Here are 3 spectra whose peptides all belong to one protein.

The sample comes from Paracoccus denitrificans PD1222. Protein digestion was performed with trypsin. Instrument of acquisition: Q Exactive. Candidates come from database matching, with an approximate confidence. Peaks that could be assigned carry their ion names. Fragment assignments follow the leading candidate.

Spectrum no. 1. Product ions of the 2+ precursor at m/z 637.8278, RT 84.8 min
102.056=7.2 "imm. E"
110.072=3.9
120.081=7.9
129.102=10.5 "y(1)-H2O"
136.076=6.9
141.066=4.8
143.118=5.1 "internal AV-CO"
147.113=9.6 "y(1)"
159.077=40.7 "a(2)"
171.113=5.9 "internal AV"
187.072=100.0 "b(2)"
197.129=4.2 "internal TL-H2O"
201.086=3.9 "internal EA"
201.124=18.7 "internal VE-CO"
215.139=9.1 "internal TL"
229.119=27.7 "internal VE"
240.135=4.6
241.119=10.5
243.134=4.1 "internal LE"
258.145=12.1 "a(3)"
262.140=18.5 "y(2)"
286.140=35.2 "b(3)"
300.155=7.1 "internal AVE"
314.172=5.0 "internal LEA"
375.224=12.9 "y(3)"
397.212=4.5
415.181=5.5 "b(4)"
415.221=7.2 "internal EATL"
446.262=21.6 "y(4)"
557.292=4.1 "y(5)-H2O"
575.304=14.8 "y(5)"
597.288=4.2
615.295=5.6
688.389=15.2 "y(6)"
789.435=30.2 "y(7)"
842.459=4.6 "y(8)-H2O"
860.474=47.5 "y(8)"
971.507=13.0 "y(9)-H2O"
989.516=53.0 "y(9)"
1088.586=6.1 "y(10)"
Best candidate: DAVEATLEALDK
Certainty: firm

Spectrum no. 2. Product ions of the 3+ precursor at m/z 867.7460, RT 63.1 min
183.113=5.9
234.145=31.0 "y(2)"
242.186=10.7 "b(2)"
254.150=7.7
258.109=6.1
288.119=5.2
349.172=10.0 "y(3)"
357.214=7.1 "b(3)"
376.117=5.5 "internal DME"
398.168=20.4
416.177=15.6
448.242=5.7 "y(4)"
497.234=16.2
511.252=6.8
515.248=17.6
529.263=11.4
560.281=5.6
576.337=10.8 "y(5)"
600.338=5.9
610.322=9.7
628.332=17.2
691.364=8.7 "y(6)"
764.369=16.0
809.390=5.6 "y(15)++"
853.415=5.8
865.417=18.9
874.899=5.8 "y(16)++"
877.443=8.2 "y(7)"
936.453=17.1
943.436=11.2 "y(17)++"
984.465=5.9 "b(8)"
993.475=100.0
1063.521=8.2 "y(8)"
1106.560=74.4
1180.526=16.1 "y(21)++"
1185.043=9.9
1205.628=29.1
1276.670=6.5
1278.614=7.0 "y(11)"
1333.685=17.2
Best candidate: LKDMEVHMGGPQGGTWWDKVDSK
Certainty: firm
Apparently also in the isolation window: ISAEGAVIGATGFQQER, 2+, precursor 867.45. Ions: b(6) = 529.26, y(4) = 560.28, b(7) = 628.33, y(6) = 764.37, y(7) = 865.42, y(8) = 936.45, y(9) = 993.48, y(10) = 1106.56, y(11) = 1205.63, y(12) = 1276.67, y(13) = 1333.69

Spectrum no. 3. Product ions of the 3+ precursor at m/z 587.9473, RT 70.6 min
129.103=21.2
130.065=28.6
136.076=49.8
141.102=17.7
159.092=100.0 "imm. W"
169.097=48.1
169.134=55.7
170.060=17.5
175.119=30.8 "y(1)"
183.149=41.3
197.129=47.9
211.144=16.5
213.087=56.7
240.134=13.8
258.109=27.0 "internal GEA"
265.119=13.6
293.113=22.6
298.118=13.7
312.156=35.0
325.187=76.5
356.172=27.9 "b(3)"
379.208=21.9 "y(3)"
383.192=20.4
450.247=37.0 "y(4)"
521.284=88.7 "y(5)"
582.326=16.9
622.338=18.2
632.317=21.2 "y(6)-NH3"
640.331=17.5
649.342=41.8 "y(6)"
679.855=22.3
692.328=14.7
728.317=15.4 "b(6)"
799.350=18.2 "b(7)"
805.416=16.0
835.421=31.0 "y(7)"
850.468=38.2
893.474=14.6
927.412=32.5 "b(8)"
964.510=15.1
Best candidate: FAHWGEAQWQAAGFR
Certainty: firm

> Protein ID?
2,3,4,5-tetrahydropyridine-2,6-dicarboxylate N-succinyltransferase (dapD, A1B507).

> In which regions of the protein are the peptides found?
DAVEATLEALDK (30-41), LKDMEVHMGGPQGGTWWDKVDSK (70-92), FAHWGEAQWQAAGFR (93-107).

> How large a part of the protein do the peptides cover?
50 of 274 residues covered (18%).